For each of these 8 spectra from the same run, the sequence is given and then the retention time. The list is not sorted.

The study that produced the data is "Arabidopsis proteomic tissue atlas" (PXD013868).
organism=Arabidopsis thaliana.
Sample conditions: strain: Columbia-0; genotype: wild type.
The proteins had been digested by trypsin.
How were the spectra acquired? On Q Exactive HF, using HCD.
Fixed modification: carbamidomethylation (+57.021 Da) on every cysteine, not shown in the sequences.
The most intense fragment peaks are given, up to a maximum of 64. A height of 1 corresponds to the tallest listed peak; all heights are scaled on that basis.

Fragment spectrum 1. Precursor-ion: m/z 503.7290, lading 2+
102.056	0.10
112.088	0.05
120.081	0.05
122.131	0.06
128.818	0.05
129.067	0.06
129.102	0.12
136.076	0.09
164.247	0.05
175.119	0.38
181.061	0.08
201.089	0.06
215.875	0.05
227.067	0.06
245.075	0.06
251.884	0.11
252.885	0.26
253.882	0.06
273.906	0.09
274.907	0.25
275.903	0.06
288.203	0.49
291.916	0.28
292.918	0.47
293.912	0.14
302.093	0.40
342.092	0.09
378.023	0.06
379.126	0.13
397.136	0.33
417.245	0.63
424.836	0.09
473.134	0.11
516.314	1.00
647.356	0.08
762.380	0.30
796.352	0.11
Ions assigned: 102.056 (a1), 112.088 (R-NH3 immonium), 175.119 (y1), 227.067 (b2-H2O), 245.075 (b2), 288.203 (y2), 342.092 (b3-H2O), 417.245 (y3), 473.134 (b4-H2O), 516.314 (y4), 647.356 (y5), 762.380 (y6)
Ranking:
  EDDMVEIR, 99%
Eluted at 49.8 min

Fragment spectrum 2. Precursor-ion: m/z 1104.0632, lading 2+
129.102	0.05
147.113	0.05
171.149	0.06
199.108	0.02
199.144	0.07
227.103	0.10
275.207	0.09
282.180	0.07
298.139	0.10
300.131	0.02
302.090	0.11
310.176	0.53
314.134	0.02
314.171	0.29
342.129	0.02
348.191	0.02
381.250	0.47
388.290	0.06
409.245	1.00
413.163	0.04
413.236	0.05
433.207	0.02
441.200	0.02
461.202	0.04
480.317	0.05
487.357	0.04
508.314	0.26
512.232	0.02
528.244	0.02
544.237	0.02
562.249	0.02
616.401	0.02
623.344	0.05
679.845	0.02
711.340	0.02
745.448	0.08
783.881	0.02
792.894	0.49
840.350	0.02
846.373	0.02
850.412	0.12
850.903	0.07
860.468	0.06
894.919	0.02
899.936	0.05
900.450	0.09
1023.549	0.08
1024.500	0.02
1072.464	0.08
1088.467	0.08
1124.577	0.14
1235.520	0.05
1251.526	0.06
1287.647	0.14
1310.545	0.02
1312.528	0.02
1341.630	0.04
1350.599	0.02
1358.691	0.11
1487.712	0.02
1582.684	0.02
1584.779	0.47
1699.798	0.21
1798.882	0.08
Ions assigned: 129.102 (y1-H2O), 147.113 (y1), 171.149 (internal VV-CO), 199.108 (internal PE-CO), 199.144 (internal VV), 227.103 (internal PE), 275.207 (y2), 282.180 (a3), 298.139 (internal PEA), 310.176 (b3), 314.171 (internal VVD), 342.129 (internal DPE), 381.250 (a4), 388.290 (y3), 409.245 (b4), 413.163 (internal DPEA), 441.200 (internal VDPE), 461.202 (internal PEAY), 480.317 (a5), 487.357 (y4), 508.314 (b5), 562.249 (internal PEAYT), 616.401 (y5), 623.344 (b6), 679.845 (y11++), 745.448 (y6), 783.881 (y13-H2O++), 792.894 (y13++), 850.412 (y14++), 860.468 (y7), 899.936 (y15++), 1023.549 (y8), 1124.577 (y9), 1287.647 (y10), 1358.691 (y11), 1487.712 (y12), 1584.779 (y13), 1699.798 (y14), 1798.882 (y15)
Ranking:
  [Gln->pyro-Glu]-QVVVVDPEAYTYDEEVIKK, 99%
Eluted at 90.8 min

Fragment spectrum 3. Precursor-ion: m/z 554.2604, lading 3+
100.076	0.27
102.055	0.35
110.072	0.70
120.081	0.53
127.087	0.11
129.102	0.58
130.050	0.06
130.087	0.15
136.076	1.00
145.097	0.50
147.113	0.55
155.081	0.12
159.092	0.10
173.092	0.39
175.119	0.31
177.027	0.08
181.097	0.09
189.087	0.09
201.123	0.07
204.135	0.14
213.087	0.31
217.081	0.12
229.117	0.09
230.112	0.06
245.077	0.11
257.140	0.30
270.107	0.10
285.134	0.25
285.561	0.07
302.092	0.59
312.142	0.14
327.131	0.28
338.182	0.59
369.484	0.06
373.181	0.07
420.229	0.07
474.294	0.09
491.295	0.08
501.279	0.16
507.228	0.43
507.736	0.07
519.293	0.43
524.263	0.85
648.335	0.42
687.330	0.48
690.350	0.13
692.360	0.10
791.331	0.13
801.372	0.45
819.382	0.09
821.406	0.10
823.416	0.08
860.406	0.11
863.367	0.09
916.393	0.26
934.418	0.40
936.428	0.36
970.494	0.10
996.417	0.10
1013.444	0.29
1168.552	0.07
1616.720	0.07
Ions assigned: 102.055 (E immonium), 120.081 (F immonium), 136.076 (Y immonium), 159.092 (W immonium), 175.119 (y1), 201.123 (internal VE-CO), 213.087 (internal PD), 229.117 (internal VE), 327.131 (internal PDN), 338.182 (y2), 420.229 (b4), 491.295 (a5), 501.279 (b5-H2O), 507.228 (y7++), 519.293 (b5), 524.263 (y3), 648.335 (b6), 687.330 (y4), 801.372 (y5), 860.406 (b8), 916.393 (y6), 996.417 (y7-NH3), 1013.444 (y7)
Ranking:
  KFGSVEPDNYWYR, 90%
Eluted at 69.2 min

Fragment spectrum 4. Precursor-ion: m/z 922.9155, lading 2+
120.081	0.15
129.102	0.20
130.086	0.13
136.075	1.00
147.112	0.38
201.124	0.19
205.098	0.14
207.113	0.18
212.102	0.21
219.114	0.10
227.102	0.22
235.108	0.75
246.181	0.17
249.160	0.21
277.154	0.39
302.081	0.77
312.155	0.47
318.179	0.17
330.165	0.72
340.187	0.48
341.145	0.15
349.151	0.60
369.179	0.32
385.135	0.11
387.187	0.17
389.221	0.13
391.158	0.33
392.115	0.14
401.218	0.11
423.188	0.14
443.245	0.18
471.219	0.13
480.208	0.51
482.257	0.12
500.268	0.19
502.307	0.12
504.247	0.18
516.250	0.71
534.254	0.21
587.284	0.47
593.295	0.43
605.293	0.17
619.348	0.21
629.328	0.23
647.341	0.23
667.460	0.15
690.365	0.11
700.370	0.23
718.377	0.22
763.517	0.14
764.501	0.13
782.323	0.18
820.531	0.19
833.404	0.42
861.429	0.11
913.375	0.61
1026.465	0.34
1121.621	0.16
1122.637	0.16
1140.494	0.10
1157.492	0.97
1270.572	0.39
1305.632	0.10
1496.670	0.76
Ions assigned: 129.102 (y1-H2O), 130.086 (y1-NH3), 136.075 (Y immonium), 147.112 (y1), 207.113 (a2), 235.108 (b2), 340.187 (internal PEI), 341.145 (internal NPE), 349.151 (b3), 782.323 (y7), 913.375 (y8), 1026.465 (y9), 1157.492 (y10), 1270.572 (y11), 1496.670 (y13)
Ranking:
  YANPEIMIMENGYGDK, 99%
Eluted at 84.1 min

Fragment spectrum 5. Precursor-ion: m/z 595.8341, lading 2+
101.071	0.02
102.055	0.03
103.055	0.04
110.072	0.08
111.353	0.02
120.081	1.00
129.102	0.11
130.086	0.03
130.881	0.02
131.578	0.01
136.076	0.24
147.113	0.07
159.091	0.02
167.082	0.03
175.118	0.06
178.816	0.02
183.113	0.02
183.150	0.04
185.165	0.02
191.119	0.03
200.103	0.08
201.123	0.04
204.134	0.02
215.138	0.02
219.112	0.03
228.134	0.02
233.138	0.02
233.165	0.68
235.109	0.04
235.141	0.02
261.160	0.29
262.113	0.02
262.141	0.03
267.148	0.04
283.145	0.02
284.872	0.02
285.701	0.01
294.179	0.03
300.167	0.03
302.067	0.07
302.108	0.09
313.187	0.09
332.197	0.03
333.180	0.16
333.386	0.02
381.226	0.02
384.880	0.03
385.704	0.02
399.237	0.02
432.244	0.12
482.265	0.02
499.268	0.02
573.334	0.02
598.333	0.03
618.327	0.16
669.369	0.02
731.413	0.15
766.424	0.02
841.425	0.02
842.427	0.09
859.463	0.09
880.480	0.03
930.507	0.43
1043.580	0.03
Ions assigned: 101.071 (Q immonium), 120.081 (F immonium), 129.102 (y1-H2O), 130.086 (y1-NH3), 147.113 (y1), 159.091 (W immonium), 200.103 (internal AQ), 233.165 (a2), 261.160 (b2), 262.141 (y2), 313.187 (internal LAQ), 332.197 (b3), 333.180 (y3), 399.237 (internal LWV), 432.244 (y4), 499.268 (internal AQLW), 573.334 (b5), 618.327 (y5), 731.413 (y6), 842.427 (y7-NH3), 859.463 (y7), 930.507 (y8), 1043.580 (y9)
Ranking:
  FLAQLWVADK, 99%
Eluted at 91.0 min

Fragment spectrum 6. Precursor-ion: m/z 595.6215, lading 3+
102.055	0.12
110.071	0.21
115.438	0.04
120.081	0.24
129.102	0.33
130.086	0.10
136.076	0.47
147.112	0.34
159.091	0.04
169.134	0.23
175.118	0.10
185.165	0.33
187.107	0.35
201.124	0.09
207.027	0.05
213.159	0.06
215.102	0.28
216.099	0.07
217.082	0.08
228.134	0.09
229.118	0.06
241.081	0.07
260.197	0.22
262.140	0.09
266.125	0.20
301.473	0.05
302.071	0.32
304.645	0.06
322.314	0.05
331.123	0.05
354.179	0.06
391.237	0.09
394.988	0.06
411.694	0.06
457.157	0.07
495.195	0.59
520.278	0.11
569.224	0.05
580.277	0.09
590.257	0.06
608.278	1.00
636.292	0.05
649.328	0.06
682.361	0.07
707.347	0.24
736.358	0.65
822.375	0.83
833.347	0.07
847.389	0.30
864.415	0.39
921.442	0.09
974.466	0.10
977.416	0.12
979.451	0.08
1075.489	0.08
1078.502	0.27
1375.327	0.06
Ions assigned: 102.055 (E immonium), 110.071 (H immonium), 129.102 (y1-H2O), 130.086 (y1-NH3), 147.112 (y1), 185.165 (internal LV-CO), 187.107 (internal VD-CO), 201.124 (internal DL-CO), 213.159 (internal LV), 215.102 (internal VD), 216.099 (internal QS), 217.082 (internal SE), 228.134 (internal VQ), 229.118 (internal DL), 260.197 (y2), 266.125 (b2), 304.645 (b5++), 354.179 (b6++), 391.237 (y3), 411.694 (b7++), 495.195 (b4), 520.278 (y4), 608.278 (b5), 649.328 (y5), 707.347 (b6), 736.358 (y6), 822.375 (b7), 847.389 (y7-NH3), 864.415 (y7), 921.442 (b8), 1078.502 (y9)
Ranking:
  HQNDLVDVQSEEMLK, 99%
Eluted at 65.2 min

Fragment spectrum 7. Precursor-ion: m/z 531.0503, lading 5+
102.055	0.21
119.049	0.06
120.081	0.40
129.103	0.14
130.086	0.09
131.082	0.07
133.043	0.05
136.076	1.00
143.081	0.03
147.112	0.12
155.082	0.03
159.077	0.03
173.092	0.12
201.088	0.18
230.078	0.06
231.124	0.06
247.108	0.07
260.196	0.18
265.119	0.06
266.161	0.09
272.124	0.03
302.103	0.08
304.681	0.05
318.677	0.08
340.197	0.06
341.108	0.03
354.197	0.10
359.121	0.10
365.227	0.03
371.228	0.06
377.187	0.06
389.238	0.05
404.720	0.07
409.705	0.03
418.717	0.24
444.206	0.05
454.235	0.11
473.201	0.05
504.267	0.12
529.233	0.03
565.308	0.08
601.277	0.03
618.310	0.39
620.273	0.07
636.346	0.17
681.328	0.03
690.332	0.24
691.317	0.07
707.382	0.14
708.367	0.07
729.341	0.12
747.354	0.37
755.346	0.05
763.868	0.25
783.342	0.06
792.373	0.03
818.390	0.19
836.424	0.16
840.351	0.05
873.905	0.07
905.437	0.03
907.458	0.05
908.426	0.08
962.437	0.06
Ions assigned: 102.055 (E immonium), 120.081 (F immonium), 129.103 (y1-H2O), 130.086 (y1-NH3), 131.082 (internal SA-CO), 136.076 (Y immonium), 143.081 (internal AA), 147.112 (y1), 159.077 (internal SA), 173.092 (internal EA-CO), 201.088 (internal EA), 230.078 (internal ND), 260.196 (y2), 266.161 (b2), 272.124 (internal EAA), 318.677 (b6++), 341.108 (internal END-H2O), 354.197 (b7++), 359.121 (internal END), 365.227 (b3), 371.228 (y3-H2O), 389.238 (y3), 418.717 (b8++), 444.206 (y8-H2O++), 454.235 (b9++), 504.267 (y4), 565.308 (b5), 601.277 (y5-NH3), 618.310 (y5), 636.346 (b6), 681.328 (b14-H2O++), 690.332 (b14++), 707.382 (b7), 729.341 (y6-H2O), 747.354 (y6), 755.346 (b15-NH3++), 763.868 (b15++), 818.390 (y7), 836.424 (b8), 873.905 (b17++), 907.458 (b9), 908.426 (b18-H2O++), 962.437 (y9)
Ranking:
  KHVEAAAEAGGDKDFYGSAENDELK, 99%
Eluted at 46.9 min

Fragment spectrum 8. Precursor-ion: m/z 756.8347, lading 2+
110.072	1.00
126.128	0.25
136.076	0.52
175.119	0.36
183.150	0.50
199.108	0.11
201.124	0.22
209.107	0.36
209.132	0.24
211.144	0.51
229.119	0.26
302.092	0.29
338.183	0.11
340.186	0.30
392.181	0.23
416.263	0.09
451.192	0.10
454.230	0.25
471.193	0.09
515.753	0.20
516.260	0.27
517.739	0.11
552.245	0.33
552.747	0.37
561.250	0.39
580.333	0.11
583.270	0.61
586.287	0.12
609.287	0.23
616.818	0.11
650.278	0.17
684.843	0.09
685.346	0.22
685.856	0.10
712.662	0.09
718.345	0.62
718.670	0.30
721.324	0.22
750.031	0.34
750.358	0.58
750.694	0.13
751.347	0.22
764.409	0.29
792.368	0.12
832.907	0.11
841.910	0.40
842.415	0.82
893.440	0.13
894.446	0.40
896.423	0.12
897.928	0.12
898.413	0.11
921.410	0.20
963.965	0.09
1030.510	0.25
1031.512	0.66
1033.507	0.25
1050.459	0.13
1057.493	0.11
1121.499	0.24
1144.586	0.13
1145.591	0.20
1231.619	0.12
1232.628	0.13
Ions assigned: 136.076 (Y immonium), 175.119 (y1), 201.124 (a2), 229.119 (b2), 392.181 (b3), 451.192 (y3), 552.245 (y10-H2O++), 552.747 (y10-H2O++ M+1), 561.250 (y10++), 721.324 (y6), 792.368 (y7), 921.410 (y8), 1050.459 (y9), 1057.493 (y10-CH4SO), 1121.499 (y10)
Ranking:
  DLYAEEAAAQM[Oxidation]ER, 99%
Eluted at 55.4 min